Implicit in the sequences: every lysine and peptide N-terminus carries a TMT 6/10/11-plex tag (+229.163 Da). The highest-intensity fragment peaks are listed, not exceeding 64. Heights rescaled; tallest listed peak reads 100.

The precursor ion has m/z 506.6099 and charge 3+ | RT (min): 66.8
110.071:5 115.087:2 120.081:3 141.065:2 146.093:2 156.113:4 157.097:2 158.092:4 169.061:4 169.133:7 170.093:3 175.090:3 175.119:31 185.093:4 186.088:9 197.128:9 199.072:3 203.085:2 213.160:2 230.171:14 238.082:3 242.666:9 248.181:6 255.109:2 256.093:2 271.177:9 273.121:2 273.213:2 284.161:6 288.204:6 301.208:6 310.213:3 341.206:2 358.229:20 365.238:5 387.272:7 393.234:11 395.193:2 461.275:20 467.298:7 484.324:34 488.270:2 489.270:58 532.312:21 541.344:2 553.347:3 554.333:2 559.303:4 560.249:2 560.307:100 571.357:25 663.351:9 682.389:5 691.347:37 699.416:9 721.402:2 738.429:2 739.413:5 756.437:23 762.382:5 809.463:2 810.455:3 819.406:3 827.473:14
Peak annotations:
175.119  y1 +R
288.204  y2 +L
387.272  y3 +V
484.324  y4 +P
242.666  y4^2
571.357  y5 +S
699.416  y6 +Q
756.437  y7 +G
827.473  y8 +A
301.208  b1 +A
358.229  b2 +G
489.270  b3 +M
560.307  b4 +A
691.347  b5 +M
762.382  b6 +A
819.406  b7 +G
158.092  y1-17
271.177  y2-17
467.298  y4-17
553.347  y5-18
554.333  y5-17
682.389  y6-17
341.206  y6-18^2
738.429  y7-18
739.413  y7-17
809.463  y8-18
810.455  y8-17
273.213  a1
461.275  a3
532.312  a4
663.351  a5
157.097  internal-SP-28
169.133  internal-PV-28
175.090  internal-MA-28
185.093  internal-SP
186.088  internal-GQ
197.128  internal-PV
203.085  internal-MA
213.160  internal-VL
255.109  internal-GQS-18
273.121  internal-GQS
284.161  internal-SPV
310.213  internal-PVL
230.171  intact tag
Candidates, best first:
1. AGMAMAGQSPVLR (almost certain, 99%)
Calculated mass: 1516.8057 Da
Share of listed intensity explained: 89%
Cleavages seen: 12 of 12
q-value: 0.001
From protein: Polypyrimidine tract-binding protein 1 (PTBP1, P26599)
Protein positions: 173-185
Organism: Homo sapiens
Precursor neutral mass: 1516.808 Da
Specificity: one end was not made by the enzyme

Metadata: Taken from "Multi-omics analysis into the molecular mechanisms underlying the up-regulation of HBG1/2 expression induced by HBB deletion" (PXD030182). The sample is from Homo sapiens. The sample: strain: HUDEP2; material: cells; mixed conditions: wild type and HBB knockout. For digestion, trypsin was used. These are HCD spectra acquired on LTQ Orbitrap.